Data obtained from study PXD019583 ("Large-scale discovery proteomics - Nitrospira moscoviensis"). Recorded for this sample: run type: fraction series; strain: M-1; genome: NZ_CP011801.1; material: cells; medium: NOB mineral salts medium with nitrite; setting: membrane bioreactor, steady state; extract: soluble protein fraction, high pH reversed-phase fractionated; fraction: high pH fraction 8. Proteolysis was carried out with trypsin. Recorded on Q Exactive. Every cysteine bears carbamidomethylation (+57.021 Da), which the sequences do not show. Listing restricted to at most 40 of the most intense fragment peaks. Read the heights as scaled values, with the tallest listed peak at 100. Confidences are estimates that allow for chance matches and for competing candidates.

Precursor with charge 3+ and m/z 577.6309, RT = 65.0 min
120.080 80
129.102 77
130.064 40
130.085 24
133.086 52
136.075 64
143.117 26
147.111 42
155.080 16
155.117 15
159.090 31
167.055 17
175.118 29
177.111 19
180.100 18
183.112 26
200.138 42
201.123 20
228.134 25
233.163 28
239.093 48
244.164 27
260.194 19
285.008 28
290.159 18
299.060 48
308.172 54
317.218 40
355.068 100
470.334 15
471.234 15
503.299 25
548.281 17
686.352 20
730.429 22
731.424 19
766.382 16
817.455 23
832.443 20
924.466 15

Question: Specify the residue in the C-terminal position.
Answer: Lysine, symbol K.

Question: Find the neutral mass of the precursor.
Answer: The m/z less the proton mass (1.00728), all multiplied by 3, is 1729.871 Da.

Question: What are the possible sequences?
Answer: GIHYVDAGTSGGIWGLK
Confidence in the match: secure

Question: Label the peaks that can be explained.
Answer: 147.111 -> y1 | 260.194 -> y2 | 317.218 -> y3 | 503.299 -> y4 | 730.429 -> y7 | 817.455 -> y8 | 308.172 -> b3 | 471.234 -> b4 | 129.102 -> y1-H2O | 130.085 -> y1-NH3 | 290.159 -> b3-H2O | 143.117 -> a2 | 228.134 -> internal GGI | 136.075 -> Imm-Y | 159.090 -> Imm-W

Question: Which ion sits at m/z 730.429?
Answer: m/z 730.429, ion y7, the last 7 residues (GGIWGLK), charge 1+.

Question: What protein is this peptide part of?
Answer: 6-phosphogluconate dehydrogenase (Decarboxylating) (gnd, A0A0K2GAZ1), residues 112 to 128.